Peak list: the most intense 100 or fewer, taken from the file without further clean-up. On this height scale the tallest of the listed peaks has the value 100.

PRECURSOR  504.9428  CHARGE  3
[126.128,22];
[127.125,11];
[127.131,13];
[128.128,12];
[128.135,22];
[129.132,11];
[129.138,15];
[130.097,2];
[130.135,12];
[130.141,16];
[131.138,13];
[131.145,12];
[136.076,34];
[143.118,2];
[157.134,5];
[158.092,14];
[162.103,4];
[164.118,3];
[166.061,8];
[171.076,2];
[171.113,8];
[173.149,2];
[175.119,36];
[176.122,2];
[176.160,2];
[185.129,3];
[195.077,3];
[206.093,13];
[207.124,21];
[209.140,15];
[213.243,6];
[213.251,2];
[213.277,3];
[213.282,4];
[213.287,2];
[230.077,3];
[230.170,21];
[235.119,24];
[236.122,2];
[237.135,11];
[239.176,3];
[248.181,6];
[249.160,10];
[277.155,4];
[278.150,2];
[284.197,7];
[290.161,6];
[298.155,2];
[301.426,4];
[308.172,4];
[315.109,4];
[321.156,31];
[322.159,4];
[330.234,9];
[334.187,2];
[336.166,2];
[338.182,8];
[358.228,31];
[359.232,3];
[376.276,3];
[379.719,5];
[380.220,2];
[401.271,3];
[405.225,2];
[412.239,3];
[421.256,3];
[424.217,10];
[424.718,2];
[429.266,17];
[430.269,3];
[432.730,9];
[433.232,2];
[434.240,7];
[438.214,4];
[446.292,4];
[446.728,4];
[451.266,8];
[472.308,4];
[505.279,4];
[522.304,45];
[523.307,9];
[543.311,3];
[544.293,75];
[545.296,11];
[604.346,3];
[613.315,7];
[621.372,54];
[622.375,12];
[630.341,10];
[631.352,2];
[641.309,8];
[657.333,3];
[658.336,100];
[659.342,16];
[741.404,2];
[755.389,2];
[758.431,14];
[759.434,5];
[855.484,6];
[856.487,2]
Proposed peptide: [TMT6plex]-QADNPHVALYR (99%)
PTMs: a TMT 6/10/11-plex tag on the N-terminus | Molecular formula: C64[13C]4H106N19[15N]O19 | Theoretical neutral mass: 1511.8048 Da | Precursor error: +1.2 ppm | Protein match: Hypoxia up-regulated protein 1 (Hyou1, Q9JKR6) | Organism: Mus musculus
Annotation:
175.119  y1
338.182  y2
451.266  y3
522.304  y4
621.372  y5
758.431  y6
379.719  y6²⁺
855.484  y7
358.228  b1
429.266  b2
544.293  b3
658.336  b4
755.389  b5
446.728  b6²⁺
158.092  y1-NH3
321.156  y2-NH3
434.240  y3-NH3
604.346  y5-NH3
741.404  y6-NH3
412.239  b2-NH3
641.309  b4-NH3
438.214  b6-NH3²⁺
330.234  a1
401.271  a2
630.341  a4
143.118  int. VA-CO
157.134  int. AL-CO
171.113  int. VA
185.129  int. AL
207.124  int. PH-CO
209.140  int. HV-CO
230.077  int. DN
235.119  int. PH
237.135  int. HV
249.160  int. LY-CO
277.155  int. LY
284.197  int. VAL
308.172  int. HVA
334.187  int. PHV
405.225  int. PHVA
421.256  int. HVAL
136.076  imm. Y
230.170  whole tag
126.128  reporter
127.125  reporter
127.131  reporter
128.128  reporter
128.135  reporter
129.132  reporter
129.138  reporter
130.135  reporter
130.141  reporter
131.138  reporter
131.145  reporter
176.122  y1 M+1
236.122  int. PH M+1
322.159  y2-NH3 M+1
359.232  b1 M+1
380.220  y6²⁺ M+1
430.269  b2 M+1
523.307  y4 M+1
545.296  b3 M+1
622.375  y5 M+1
659.342  b4 M+1
759.434  y6 M+1
856.487  y7 M+1

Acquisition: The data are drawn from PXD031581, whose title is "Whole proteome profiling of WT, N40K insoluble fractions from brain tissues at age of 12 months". Derived from Mus musculus. Protein cleavage by trypsin. Setup: Q Exactive HF, HCD.